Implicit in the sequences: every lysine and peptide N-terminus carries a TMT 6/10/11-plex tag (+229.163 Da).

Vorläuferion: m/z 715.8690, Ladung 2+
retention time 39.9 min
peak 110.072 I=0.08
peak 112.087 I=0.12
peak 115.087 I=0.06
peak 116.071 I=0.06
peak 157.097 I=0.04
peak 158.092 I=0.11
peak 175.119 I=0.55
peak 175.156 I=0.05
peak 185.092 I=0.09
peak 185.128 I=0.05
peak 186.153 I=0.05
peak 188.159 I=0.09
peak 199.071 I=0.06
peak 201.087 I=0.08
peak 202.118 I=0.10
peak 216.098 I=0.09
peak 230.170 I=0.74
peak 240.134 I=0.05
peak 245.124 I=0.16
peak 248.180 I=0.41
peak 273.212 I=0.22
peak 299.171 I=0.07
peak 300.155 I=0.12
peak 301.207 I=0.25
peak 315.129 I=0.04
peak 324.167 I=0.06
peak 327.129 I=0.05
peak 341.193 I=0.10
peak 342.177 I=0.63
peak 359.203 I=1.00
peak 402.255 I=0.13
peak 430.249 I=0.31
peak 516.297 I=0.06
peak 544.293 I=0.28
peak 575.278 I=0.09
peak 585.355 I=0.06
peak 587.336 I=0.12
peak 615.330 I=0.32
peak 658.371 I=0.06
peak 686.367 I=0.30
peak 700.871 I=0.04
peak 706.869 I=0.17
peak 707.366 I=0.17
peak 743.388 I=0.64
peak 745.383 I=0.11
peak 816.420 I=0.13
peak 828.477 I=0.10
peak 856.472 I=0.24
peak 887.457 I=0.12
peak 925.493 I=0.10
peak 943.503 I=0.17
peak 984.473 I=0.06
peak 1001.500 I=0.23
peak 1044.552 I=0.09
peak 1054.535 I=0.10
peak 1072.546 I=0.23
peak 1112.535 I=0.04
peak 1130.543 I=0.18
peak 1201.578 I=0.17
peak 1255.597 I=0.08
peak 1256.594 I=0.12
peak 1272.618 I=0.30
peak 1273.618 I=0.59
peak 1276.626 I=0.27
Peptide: AENAAGISEPSR
Probability correct: 99%
Theoretical neutral mass: 1429.7364 Da | Bond coverage: 10 of 11 | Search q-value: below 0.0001 | Protein: Titin (TTN, A0A5F5PKC5) | Protein positions: 15546-15557
Fragment ions: imm R-NH3 at 112.087; internal PS-CO at 157.097; y1-NH3 at 158.092; y1 at 175.119; internal PS at 185.092; tag ion at 230.170; y2-NH3 at 245.124; a1 at 273.212; b1 at 301.207; internal ENA at 315.129; y3-H2O at 341.193; y3-NH3 at 342.177; y3 at 359.203; a2 at 402.255; b2 at 430.249; a3 at 516.297; b3 at 544.293; y5 at 575.278; a4 at 587.336; b4 at 615.330; a5 at 658.371; b5 at 686.367; parent-H2O++ at 706.869; parent-NH3++ at 707.366; b6 at 743.388; y7 at 745.383; y8 at 816.420; a7 at 828.477; b7 at 856.472; y9 at 887.457; b8-H2O at 925.493; b8 at 943.503; y10-NH3 at 984.473; y10 at 1001.500; a9 at 1044.552; b9-H2O at 1054.535; b9 at 1072.546; y11-H2O at 1112.535; y11 at 1130.543

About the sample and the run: Sample origin: Equus caballus. Sample conditions: strain: Thoroughbred; material: gluteus medius muscle; mixed groups: 5 RER-susceptible and 5 control horses in one TMT11 multiplex. Digestion of the proteins employed trypsin. The instrument used was Q Exactive HF.